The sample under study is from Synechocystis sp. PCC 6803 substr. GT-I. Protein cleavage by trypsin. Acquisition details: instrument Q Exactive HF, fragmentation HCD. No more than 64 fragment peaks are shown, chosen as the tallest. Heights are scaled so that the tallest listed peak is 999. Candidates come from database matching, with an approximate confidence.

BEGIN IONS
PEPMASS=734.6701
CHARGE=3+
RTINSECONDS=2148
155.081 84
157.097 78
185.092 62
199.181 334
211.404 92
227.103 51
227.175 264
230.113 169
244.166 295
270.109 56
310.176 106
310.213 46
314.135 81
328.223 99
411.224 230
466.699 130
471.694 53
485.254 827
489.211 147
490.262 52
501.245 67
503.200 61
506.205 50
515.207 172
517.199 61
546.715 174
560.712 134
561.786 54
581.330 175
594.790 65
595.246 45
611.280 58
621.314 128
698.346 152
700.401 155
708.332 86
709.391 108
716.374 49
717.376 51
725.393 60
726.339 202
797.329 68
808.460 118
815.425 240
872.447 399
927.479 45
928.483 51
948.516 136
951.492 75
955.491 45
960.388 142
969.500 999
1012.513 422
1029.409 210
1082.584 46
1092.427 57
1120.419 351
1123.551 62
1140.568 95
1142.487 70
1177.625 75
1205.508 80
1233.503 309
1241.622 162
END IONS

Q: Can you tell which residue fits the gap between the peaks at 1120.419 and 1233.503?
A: Observed difference: 113.084. Matching residue: leucine or isoleucine (L/I). Residue mass: 113.084.

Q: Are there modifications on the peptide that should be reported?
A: Yes (carbamidomethylation on C7, carbamidomethylation on C9 and deamidation on N13).

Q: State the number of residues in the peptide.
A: It has 21 residues.

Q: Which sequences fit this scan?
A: SPEVSHC(+57.02)YC(+57.02)LPGN(+0.98)GGTAGLPK
Certainty: 99%

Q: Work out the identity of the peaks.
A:
969.50 y11
485.25 y11 2+
872.45 y10
1120.42 b9
1233.50 b10
244.17 y2
815.43 y9
230.11 int. GTA
700.40 y8
960.39 b8
560.71 b9 2+
155.08 int. PG
314.14 b3
1205.51 a10
157.10 a2
951.49 y11-H2O
797.33 b7
185.09 b2
1092.43 a9
270.11 int. PGN(+0.98)
471.69 b8-H2O 2+
227.10 int. PE
1082.58 y12